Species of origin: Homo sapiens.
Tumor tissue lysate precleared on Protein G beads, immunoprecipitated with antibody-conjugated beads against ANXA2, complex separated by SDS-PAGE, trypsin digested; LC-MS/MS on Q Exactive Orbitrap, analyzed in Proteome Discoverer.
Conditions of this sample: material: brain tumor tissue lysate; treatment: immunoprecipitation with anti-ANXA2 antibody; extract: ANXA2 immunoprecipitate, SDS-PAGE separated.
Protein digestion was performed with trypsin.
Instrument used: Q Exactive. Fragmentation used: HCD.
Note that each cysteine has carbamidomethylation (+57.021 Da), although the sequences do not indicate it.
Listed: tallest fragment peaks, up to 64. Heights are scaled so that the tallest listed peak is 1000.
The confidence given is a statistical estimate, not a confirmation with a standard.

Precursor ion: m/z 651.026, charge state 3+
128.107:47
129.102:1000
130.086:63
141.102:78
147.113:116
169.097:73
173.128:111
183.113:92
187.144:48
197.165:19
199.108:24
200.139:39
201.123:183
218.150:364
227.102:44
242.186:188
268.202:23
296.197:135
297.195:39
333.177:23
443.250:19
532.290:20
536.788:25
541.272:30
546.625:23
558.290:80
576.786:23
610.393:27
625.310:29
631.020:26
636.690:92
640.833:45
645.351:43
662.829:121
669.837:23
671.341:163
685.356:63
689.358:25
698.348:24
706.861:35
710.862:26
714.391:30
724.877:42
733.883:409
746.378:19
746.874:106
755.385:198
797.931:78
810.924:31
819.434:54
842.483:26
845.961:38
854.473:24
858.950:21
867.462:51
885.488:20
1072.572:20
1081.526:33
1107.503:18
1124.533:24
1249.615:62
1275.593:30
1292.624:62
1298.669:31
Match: VTIKPAPETEK[Carbamyl]RPQDAK
Est. probability: 35%
Could also be: VTIK[Carbamyl]PAPETEKRPQDAK 20%
Positional isomers that this scan does not fully resolve.
Annotation, taking the likeliest candidate: 147.113 = y1, 218.150 = y2, 333.177 = y3, 558.290 = y5, 714.391 = y6, 885.488 = y7, 443.250 = y7++, 671.341 = y11++, 706.861 = y12++, 755.385 = y13++, 819.434 = y14++, 546.625 = y14+++, 201.123 = b2, 610.393 = b6, 867.462 = b15++, 129.102 = y1-H2O, 130.086 = y1-NH3, 200.139 = y2-H2O, 662.829 = y11-NH3++, 698.348 = y12-NH3++, 746.378 = y13-H2O++, 746.874 = y13-NH3++, 810.924 = y14-NH3++, 183.113 = b2-H2O, 296.197 = b3-H2O, 858.950 = b15-NH3++, 173.128 = a2, 645.351 = p-NH3+++, 141.102 = internal PA-CO, 169.097 = internal PA, 199.108 = internal PE-CO, 227.102 = internal PE, 242.186 = internal IK, 297.195 = internal KPA